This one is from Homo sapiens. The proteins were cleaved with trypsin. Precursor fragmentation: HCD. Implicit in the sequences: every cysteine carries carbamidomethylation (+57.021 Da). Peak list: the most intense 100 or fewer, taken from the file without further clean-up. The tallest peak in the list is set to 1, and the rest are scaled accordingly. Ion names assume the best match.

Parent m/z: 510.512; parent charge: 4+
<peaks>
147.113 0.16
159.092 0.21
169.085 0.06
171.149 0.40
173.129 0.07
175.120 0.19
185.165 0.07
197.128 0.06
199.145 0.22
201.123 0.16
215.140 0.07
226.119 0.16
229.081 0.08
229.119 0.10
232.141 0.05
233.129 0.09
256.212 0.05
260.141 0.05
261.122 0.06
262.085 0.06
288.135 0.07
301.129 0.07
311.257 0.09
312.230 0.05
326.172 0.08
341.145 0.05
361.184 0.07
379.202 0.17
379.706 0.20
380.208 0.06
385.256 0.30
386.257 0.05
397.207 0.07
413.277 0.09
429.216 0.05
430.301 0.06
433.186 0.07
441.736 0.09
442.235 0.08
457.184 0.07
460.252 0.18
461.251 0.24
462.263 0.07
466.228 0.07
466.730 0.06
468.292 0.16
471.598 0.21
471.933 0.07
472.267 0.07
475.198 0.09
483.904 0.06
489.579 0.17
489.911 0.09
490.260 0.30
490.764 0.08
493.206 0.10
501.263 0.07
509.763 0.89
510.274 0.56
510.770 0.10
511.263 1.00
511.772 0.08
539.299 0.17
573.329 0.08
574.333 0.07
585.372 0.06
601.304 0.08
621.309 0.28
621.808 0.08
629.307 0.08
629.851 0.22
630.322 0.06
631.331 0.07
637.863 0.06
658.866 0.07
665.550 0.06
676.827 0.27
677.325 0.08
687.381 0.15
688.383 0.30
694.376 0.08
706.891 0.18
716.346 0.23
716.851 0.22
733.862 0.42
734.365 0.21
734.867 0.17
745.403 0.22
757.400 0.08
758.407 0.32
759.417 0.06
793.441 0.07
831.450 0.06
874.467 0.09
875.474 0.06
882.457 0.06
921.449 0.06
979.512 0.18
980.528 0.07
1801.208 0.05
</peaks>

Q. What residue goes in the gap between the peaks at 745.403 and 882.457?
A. Measured gap 137.054 versus residue mass 137.059: a match to histidine (H).

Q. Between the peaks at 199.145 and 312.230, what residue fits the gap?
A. The gap comes to 113.085. The residue that fits is leucine or isoleucine (L/I), residue mass 113.084.

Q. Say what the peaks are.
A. y1 +R at 175.120, y3 +PL at 385.256, y5 +SI at 585.372, y6 +C at 745.403, y7 +H at 882.457, y7++ at 441.736, y8 +P at 979.512, y8++ at 490.260, y10++ +DF at 621.309, y12++ +PQ at 733.862, y12+++ at 489.579, b2 +VV at 199.145, b3 +I at 312.230, b4 +T at 413.277, y11-NH3++ at 676.827, a2 at 171.149, internal PQD at 341.145, y3 isotope at 386.257, y7++ isotope at 442.235, y12+++ isotope at 489.911, y8++ isotope at 490.764, y10++ isotope at 621.808, y11-NH3++ isotope at 677.325, y12++ isotope at 734.365, y12++ 2nd isotope at 734.867

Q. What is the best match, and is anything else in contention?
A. VVITCPQDFPHCSIPLR - 0.99

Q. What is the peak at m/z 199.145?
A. At m/z 199.145: b2, corresponding to the first 2 residues (VV), charge 1+.